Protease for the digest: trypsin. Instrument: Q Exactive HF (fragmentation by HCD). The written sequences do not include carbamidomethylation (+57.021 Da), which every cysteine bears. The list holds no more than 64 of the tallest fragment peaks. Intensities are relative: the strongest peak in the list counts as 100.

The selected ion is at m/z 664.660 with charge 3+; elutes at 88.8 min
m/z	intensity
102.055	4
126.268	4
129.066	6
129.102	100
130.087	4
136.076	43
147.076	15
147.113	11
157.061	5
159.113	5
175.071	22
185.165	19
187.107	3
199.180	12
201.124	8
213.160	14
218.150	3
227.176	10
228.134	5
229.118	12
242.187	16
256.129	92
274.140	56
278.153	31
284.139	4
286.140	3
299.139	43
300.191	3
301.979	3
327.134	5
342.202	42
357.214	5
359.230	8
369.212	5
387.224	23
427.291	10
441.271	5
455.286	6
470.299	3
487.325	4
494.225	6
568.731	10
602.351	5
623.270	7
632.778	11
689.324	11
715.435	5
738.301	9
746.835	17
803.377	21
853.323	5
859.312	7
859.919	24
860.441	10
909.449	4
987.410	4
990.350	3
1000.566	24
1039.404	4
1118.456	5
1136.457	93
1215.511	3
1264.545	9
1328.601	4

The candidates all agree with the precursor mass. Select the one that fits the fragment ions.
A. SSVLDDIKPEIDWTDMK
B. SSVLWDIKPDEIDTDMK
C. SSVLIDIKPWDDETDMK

Answer: C
Count of matched b and y ions: 9 for A, 9 for B and 19 for C.

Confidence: 85%
Other possibilities: SSVLLEVKPWDDETDMK, probability 15%
Ion assignments, taking the likeliest candidate:
102.055 imm(E)
129.102 y1-H2O
130.087 y1-NH3
147.076 a2
147.113 y1
157.061 b2-H2O
159.113 SV-CO internal
175.071 b2
185.165 VL-CO internal
187.107 SV internal
199.180 LI-CO internal
201.124 ID-CO internal
213.160 VL internal
227.176 LI internal
229.118 ID internal
242.187 IK internal
256.129 b3-H2O
274.140 b3
278.153 y2
284.139 PW internal
300.191 SVL internal
342.202 LID internal
357.214 DIK internal
359.230 a4
369.212 b4-H2O
387.224 b4
441.271 VLID internal
455.286 LIDI internal
470.299 IDIK internal
494.225 y4
568.731 y9 2+
623.270 y5
632.778 y10 2+
689.324 y11 2+
738.301 y6
746.835 y12 2+
803.377 y13 2+
853.323 y7
859.919 y14 2+
909.449 y15 2+
1039.404 y8
1118.456 y9-H2O
1136.457 y9
1264.545 y10